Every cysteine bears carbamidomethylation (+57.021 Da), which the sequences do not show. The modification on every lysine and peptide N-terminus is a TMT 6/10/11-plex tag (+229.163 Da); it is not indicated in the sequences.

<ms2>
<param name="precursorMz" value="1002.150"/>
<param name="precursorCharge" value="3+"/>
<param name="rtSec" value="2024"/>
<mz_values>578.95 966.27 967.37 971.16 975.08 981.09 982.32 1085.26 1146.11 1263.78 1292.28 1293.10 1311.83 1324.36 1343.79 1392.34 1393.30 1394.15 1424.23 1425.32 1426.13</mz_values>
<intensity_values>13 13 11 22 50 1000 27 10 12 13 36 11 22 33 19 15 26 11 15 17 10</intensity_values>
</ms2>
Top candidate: unknown
Precursor neutral mass: 3003.428 Da

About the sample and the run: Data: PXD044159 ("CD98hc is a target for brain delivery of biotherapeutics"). Sampled organism(s): Homo sapiens. The protein sample was treated with trypsin for digestion. Measured on Orbitrap Fusion (CID). MS2 resolution: low (0.5 m/z tolerance).